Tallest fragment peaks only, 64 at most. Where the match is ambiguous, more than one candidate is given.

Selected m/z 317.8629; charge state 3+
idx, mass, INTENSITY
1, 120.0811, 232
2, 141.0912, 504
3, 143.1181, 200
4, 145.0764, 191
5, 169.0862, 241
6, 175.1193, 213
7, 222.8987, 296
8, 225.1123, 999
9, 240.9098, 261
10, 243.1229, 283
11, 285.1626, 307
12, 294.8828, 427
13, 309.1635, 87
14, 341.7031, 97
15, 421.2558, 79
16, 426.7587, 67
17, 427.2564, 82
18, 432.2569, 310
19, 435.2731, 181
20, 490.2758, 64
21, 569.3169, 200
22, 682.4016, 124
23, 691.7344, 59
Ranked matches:
1. VGILHLGSR - 99%
Mods: none; Error: +0.8 ppm; Bond coverage: 5 of 8; From protein: X antigen family member 1 (XAGE1A, Q9HD64); Location: 13-21; Residues whose order the peaks leave open: G2-I3, L6-S8
Fragment ions: 175.1193 (y1) | 285.1626 (y5^2+) | 341.7031 (y6^2+) | 421.2558 (internal-GILH) | 426.7587 (y8^2+) | 432.2569 (y4) | 569.3169 (y5) | 682.4016 (y6)

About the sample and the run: Organism of origin: Homo sapiens. The sample: strain: MDA-MB-231; material: cell lysate; extract: RNA pull-down with biotinylated antisense probe, on-bead tryptic digest. The proteins underwent trypsin digestion. The fragmentation method was HCD, and the measurements were made on Orbitrap Exploris 480.